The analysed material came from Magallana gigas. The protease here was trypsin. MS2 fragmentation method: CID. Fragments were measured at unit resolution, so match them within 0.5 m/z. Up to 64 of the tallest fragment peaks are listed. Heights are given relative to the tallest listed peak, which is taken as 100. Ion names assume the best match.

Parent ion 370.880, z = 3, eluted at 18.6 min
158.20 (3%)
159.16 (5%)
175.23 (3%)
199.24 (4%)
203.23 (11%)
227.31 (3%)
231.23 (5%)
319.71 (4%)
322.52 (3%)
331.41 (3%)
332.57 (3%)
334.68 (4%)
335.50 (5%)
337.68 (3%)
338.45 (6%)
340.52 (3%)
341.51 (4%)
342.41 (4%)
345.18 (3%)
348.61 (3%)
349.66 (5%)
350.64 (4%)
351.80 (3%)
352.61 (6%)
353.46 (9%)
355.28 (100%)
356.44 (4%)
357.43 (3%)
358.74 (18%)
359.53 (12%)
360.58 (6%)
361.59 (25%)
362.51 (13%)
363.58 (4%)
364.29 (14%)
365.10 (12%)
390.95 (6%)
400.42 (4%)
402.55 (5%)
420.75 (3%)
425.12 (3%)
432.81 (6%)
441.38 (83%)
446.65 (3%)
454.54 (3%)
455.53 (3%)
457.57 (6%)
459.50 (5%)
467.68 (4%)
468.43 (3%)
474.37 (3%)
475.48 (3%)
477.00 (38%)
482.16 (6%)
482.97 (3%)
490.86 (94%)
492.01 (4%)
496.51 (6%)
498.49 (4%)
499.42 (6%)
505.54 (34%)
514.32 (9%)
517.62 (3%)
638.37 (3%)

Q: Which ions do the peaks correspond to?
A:
| m/z | ion |
|---|---|
| 159.16 | b_2 |
| 355.28 | y_7++ |
| 441.38 | y_9++ |
| 477.00 | y_10++ |
| 505.54 | y_11++ |

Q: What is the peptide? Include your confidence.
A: TGATALHVAAAK
ID confidence: 95%
Competing matches: none close

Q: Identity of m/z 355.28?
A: m/z 355.28 is identified as y_7++, representing the last 7 residues (LHVAAAK), charge 2+.

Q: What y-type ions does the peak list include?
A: y7, y9, y10 and y11.

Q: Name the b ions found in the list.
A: b2.